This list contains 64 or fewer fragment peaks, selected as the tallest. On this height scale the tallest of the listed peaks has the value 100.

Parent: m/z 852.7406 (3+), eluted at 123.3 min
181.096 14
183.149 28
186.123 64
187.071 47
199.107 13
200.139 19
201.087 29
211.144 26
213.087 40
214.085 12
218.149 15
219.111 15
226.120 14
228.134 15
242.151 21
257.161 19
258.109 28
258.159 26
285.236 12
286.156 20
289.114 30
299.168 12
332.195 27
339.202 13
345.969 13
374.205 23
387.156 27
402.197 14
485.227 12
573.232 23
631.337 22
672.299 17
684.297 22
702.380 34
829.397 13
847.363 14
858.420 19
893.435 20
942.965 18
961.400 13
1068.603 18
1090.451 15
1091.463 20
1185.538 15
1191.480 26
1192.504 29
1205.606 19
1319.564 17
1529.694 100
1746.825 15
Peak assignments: y5 at 684.297; y6 at 847.363; y7 at 961.400; y8 at 1090.451; y9 at 1191.480; y10 at 1319.564; y12 at 1529.694; y13^2+ at 829.397; y15^2+ at 893.435; y16^2+ at 942.965; b2 at 187.071; b3 at 258.109; b4 at 387.156; b5 at 573.232; b6 at 672.299; internal VAG at 228.134; internal AGK at 257.161; internal PLQ at 339.202; y8 isotope at 1091.463
First choice: N[Deamidated]AAEWVVAGKPLQTENYAC[Carbamidomethyl]MFR (0.95)
Molecular formula: C113H170N30O34S2
Monoisotopic mass: 2555.1937 Da
Intensity explained: 41%
Backbone bonds with an ion: 14 of 21
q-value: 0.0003
Protein's organism: Cupriavidus metallidurans
Stretches of unproven order: N1-A2, A8-G9, P11-L12, A18-R22

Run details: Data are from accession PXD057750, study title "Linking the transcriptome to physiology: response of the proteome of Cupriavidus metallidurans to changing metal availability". This one is from Cupriavidus metallidurans CH34. Sample details: medium: Tris-buffered mineral salt medium with sodium gluconate. The peptides come from proteins digested with trypsin. Data were collected with HCD fragmentation on Orbitrap Exploris 480.